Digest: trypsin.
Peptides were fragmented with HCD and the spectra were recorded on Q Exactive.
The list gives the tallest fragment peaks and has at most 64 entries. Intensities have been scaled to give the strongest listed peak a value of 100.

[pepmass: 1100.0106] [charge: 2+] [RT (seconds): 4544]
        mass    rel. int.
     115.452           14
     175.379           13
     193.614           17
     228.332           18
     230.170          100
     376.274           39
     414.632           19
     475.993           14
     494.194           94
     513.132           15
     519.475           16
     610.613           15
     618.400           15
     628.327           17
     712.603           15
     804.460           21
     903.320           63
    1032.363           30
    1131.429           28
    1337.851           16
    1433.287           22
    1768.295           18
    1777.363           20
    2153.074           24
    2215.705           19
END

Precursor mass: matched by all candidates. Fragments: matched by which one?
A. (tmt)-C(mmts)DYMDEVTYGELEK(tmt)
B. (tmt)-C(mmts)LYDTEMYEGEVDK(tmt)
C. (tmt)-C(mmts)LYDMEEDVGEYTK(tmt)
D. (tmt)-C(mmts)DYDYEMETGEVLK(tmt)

A, which is (tmt)-C(mmts)DYMDEVTYGELEK(tmt). Ion matches (b and y): 7 for A, 1 for B, 1 for C and 2 for D.

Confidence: very strong
Annotation: 230.17 = intact tag | 376.27 = y1+ | 494.19 = b2+ | 618.40 = y3+ | 804.46 = y5+ | 903.32 = b5+ | 1032.36 = b6+ | 1131.43 = b7+